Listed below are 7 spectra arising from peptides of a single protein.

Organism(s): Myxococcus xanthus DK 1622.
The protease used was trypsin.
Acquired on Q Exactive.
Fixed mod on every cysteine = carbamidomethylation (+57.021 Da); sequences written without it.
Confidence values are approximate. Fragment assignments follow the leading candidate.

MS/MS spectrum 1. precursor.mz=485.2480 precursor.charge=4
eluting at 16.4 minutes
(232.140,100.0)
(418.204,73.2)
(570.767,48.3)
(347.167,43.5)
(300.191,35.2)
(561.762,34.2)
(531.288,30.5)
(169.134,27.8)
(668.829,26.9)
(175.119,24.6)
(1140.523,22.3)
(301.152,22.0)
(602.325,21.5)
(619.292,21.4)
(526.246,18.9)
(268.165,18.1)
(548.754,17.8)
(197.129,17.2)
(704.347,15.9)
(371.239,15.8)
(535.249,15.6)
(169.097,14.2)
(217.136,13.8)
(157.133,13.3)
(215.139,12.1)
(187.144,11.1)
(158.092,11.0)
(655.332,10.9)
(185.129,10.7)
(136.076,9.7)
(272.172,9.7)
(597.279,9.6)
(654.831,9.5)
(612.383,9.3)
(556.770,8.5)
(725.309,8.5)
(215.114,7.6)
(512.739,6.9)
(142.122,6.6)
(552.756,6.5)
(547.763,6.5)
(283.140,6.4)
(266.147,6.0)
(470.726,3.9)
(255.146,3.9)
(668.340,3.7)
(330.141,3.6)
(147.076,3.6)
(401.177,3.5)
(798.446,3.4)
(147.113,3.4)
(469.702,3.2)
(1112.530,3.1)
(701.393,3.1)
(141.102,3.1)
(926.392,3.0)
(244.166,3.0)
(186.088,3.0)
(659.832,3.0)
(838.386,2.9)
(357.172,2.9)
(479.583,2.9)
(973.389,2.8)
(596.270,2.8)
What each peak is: y1 +R (175.119); y2 +G (232.140); y3 +D (347.167); y4 +A (418.204); y5 +L (531.288); y5(2+) (266.147); y6 +A (602.325); y7 +V (701.393); y8 +P (798.446); b2 +LT (215.139); b9(2+) (535.249); b9(3+) (357.172); b10 +A (1140.523); b10(2+) (570.767); b11(2+) +P (619.292); b12(2+) +V (668.829); b13(2+) +A (704.347); y1-17 (158.092); y2-17 (215.114); y3-17 (330.141); y4-17 (401.177); b2-18 (197.129); b9-18(2+) (526.246); b10-18(2+) (561.762); a2 (187.144); a10 (1112.530); int(AP-28) (141.102); int(AL-28) (157.133); int(AP) (169.097); int(AL) (185.129); int(APV) (268.165)
Peptide call: LTSEERDHTAPVALADGR (0.99)

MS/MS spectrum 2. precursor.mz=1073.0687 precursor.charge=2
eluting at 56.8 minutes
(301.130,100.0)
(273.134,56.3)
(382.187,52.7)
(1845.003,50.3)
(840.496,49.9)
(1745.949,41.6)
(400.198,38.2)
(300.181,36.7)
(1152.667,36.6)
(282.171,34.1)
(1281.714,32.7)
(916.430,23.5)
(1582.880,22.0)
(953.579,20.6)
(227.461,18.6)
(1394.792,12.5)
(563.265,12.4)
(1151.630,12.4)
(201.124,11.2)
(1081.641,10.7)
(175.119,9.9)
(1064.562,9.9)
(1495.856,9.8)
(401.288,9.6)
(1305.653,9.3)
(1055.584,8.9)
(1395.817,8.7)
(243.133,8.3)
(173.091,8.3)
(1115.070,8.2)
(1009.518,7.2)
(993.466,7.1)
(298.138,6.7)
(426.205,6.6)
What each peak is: y1 +R (175.119); y3 +II (401.288); y7 (840.496); y8 +L (953.579); y9 +Q (1081.641); y10 +A (1152.667); y11 +E (1281.714); y12 +L (1394.792); y13 +T (1495.856); y14 +S (1582.880); y15 +Y (1745.949); y16 +V (1845.003); b2 +HY (301.130); b3 +V (400.198); b4 +Y (563.265); b8 (993.466); b11 +AQL (1305.653); b3-18 (382.187); a2 (273.134); precursor-17(2+) (1064.562); int(LE) (243.133); int(YVY) (426.205)
Peptide call: HYVYSTLEAQLPLNDIIR (0.99)

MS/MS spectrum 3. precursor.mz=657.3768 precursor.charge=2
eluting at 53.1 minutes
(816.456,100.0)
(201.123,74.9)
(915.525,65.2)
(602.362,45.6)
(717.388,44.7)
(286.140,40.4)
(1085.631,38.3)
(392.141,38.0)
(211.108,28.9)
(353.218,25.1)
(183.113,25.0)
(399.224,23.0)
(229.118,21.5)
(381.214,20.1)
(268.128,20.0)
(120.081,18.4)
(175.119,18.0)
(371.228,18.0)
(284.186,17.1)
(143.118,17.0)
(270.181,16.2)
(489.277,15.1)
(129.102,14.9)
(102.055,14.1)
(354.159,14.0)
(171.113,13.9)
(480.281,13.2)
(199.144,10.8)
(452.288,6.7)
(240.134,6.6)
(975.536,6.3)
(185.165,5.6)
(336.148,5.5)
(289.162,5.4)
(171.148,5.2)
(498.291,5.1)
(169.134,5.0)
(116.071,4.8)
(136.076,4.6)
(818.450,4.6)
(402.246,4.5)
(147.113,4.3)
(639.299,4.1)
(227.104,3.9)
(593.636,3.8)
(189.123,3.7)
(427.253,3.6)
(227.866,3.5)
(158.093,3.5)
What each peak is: y1 +R (175.119); y3 +GG (289.162); y4 +L (402.246); y5 +S (489.277); y6 +L (602.362); y7 +D (717.388); y8 +V (816.456); y9 +V (915.525); y11 +GL (1085.631); b2 +EV (229.118); b3 +G (286.140); b4 +L (399.224); b5 +V (498.291); y1-17 (158.093); b2-18 (211.108); b3-18 (268.128); b4-18 (381.214); b5-18 (480.281); a1 (102.055); a2 (201.123); a4 (371.228); int(GL-28) (143.118); int(GL) (171.113); int(VV-28) (171.148); int(VV) (199.144); int(VGL) (270.181); int(LVVD) (427.253)
Peptide call: EVGLVVDLSLGGR (0.99)

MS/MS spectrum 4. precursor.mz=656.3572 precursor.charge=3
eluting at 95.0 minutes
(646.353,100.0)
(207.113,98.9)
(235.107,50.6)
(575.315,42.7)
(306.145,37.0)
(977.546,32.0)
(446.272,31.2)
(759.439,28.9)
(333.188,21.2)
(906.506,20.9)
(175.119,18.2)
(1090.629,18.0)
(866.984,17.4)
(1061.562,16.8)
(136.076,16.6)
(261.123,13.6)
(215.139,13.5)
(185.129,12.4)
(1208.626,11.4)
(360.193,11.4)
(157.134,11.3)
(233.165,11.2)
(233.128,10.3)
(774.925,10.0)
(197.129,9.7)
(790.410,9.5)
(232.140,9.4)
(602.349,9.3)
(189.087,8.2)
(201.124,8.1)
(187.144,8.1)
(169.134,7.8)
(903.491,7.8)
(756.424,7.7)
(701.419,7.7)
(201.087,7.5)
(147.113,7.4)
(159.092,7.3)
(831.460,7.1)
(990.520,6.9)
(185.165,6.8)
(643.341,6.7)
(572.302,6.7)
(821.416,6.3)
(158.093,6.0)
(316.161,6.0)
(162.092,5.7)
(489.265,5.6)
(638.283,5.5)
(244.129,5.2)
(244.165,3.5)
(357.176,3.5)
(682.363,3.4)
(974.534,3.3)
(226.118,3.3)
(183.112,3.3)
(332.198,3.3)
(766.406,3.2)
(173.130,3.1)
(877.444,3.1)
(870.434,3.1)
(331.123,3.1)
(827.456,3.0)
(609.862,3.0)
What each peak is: y1 +R (175.119); y2 +G (232.140); y3 +T (333.188); y4 +I (446.272); y5 +E (575.315); y6 +A (646.353); y7 +I (759.439); y8 +F (906.506); y9 +A (977.546); y10 +L (1090.629); y11(2+) +K (609.862); y14(2+) +TND (774.925); y15(2+) +L (831.460); y16(2+) +A (866.984); b2 +SF (235.107); b3 +A (306.145); b8 (877.444); b9 +L (990.520); b10 +A (1061.562); b11 +F (1208.626); y1-17 (158.093); y3-17 (316.161); y14-17(2+) (766.406); a2 (207.113); int(AL-28) (157.134); int(AL) (185.129); int(LT-28) (187.144); int(LT-18) (197.129); int(AE) (201.087); int(LT) (215.139); int(DK) (244.129); int(TND) (331.123); int(FAL) (332.198)
Peptide call: SFALTNDKLAFIAEITGR (0.99)

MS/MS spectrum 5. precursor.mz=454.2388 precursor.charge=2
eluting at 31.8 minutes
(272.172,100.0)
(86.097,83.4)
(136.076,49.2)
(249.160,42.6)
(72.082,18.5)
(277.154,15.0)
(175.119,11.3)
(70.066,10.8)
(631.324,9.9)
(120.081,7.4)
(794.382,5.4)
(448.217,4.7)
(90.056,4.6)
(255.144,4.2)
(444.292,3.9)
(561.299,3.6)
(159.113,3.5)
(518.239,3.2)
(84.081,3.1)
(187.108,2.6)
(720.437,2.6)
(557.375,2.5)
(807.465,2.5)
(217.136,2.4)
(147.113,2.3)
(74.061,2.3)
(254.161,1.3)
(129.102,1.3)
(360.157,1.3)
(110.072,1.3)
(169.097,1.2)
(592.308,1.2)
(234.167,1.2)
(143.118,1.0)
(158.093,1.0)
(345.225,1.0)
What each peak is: y1 +R (175.119); y2 +P (272.172); y4 +MD (518.239); y5 +I (631.324); y6 +Y (794.382); b2 +LY (277.154); y1-17 (158.093); y2-18 (254.161); y2-17 (255.144); a2 (249.160); int(IMD) (360.157); Imm-P (70.066); Imm-L/I (86.097); Imm-Y (136.076)
Peptide call: LYIMDPR (0.99)
Probable second peptide in the scan: VSYLVAVR (2+, m/z 453.77): b2 (187.108); y3 (345.225); y4 (444.292); y5 (557.375); y6 (720.437)

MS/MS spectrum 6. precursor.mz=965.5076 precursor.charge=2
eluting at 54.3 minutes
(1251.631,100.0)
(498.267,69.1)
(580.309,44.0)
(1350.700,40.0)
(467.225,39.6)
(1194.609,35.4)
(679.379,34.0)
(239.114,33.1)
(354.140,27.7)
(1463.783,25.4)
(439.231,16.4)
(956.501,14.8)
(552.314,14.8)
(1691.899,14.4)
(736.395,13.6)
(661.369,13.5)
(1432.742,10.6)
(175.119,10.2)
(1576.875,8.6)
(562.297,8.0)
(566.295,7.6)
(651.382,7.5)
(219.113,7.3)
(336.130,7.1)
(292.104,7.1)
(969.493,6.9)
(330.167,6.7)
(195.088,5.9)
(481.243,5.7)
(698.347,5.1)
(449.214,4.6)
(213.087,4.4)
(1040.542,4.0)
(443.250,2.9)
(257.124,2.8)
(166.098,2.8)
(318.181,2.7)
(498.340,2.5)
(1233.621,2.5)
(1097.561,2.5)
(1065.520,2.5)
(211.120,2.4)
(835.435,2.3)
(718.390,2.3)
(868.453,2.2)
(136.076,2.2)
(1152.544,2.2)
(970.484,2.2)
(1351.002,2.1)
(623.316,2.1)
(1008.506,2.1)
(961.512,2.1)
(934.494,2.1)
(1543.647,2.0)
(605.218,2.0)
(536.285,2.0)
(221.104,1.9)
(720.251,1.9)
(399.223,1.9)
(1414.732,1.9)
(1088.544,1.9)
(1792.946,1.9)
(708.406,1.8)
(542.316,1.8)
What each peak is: y1 +R (175.119); y4 +PPE (498.267); y6 +AE (698.347); y8 +GL (868.453); y9 +T (969.493); y10 +A (1040.542); y11 +G (1097.561); y12 +P (1194.609); y13 +G (1251.631); y14 +V (1350.700); y15 +L (1463.783); y16 +I (1576.875); y17 +D (1691.899); y18 +T (1792.946); b2 +HT (239.114); b3 +D (354.140); b4 +I (467.225); b5 +L (580.309); b6 +V (679.379); b7 +G (736.395); b10 +PGA (961.512); b15 (1432.742); y4-17 (481.243); y13-18 (1233.621); b2-18 (221.104); b3-18 (336.130); b4-18 (449.214); b5-18 (562.297); b6-18 (661.369); b7-18 (718.390); b15-18 (1414.732); a2 (211.120); a4 (439.231); a5 (552.314); a6 (651.382); a7 (708.406); precursor-18(2+) (956.501); int(TDI) (330.167); int(TDIL) (443.250)
Peptide call: HTDILVGPGATGLAEPPER (0.99)

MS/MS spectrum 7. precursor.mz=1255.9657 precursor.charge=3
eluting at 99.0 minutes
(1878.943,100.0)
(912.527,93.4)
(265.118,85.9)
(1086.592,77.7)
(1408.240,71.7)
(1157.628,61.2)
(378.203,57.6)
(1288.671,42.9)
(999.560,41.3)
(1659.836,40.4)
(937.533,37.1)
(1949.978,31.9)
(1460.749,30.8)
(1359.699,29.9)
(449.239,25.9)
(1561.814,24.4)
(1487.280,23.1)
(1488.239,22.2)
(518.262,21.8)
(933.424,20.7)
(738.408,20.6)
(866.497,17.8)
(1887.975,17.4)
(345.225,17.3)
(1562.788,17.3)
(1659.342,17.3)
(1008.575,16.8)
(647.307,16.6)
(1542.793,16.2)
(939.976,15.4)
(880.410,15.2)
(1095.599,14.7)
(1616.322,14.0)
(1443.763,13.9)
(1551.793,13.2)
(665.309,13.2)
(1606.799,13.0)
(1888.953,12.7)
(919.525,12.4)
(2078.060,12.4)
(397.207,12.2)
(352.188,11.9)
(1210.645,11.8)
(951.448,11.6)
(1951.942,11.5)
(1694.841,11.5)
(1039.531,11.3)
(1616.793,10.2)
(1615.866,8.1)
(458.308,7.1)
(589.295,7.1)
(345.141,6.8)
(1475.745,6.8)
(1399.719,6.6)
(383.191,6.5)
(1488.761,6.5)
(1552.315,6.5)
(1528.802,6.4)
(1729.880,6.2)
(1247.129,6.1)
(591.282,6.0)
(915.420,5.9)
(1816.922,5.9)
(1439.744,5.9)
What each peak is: y3 +GLR (345.225); y4 +L (458.308); y9 (912.527); y10 +S (999.560); y11 +S (1086.592); y12 +A (1157.628); y13 +M (1288.671); y14 +A (1359.699); y16 +TT (1561.814); y19 +PGY (1878.943); y19(2+) (939.976); y20 +A (1949.978); y21 +K (2078.060); y21(2+) (1039.531); y28(2+) (1408.240); y29(2+) +A (1443.763); y30(2+) +S (1487.280); y33(2+) +SEQ (1659.342); b2 +TY (265.118); b3 +L (378.203); b4 +A (449.239); b6 +SE (665.309); b8 +QS (880.410); b9 +A (951.448); b17 (1816.922); b18 +A (1887.975); y28-17(2+) (1399.719); y31-17(2+) (1542.793); b5-18 (518.262); b6-18 (647.307); b9-18 (933.424); int(SEQ) (345.141); int(PALD) (397.207); int(PGYTTA) (591.282); y33(2+) M+1 (1659.836)
Peptide call: TYLASEQSAPALDLLDKAPGYTTAMASSPSGNVLGLR (0.90)

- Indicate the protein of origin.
  TolB protein protein (MXAN_2422, Q1D9N1).

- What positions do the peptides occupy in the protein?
  HTDILVGPGATGLAEPPER (47-65), TYLASEQSAPALDLLDKAPGYTTAMASSPSGNVLGLR (477-513), LYIMDPR (524-530), SFALTNDKLAFIAEITGR (556-573), EVGLVVDLSLGGR (606-618), LTSEERDHTAPVALADGR (717-734), HYVYSTLEAQLPLNDIIR (1093-1110).

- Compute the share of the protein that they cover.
  130 of 1225 residues, which is 11%.